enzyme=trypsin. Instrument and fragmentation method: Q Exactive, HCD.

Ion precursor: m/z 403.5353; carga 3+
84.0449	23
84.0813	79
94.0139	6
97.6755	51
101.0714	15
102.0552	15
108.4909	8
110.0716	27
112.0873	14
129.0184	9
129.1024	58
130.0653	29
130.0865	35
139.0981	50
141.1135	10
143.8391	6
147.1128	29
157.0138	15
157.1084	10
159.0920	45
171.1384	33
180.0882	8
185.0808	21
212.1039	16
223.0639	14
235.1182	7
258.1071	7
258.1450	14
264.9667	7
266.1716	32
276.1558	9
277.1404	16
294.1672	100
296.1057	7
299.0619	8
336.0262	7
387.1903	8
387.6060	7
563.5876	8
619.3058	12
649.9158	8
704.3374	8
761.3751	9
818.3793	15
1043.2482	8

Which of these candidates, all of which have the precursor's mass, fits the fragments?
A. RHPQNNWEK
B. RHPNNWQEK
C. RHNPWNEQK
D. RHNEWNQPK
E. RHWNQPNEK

B
b and y ions with a match: 4 for A, 6 for B, 3 for C, 2 for D and 3 for E.

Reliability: 99%
Marked peaks: 147.1128 (y1 +K), 276.1558 (y2 +E), 704.3374 (y5 +NWQ), 818.3793 (y6 +N), 294.1672 (b2 +RH), 619.3058 (b5 +PNN), 129.1024 (y1-H2O), 130.0865 (y1-NH3), 258.1450 (y2-H2O), 387.1903 (y3-NH3), 277.1404 (b2-NH3), 266.1716 (a2), 84.0449 (immonium E-H2O), 84.0813 (immonium K-NH3), 101.0714 (immonium Q), 102.0552 (immonium E), 110.0716 (immonium H), 112.0873 (immonium R-NH3), 159.0920 (immonium W)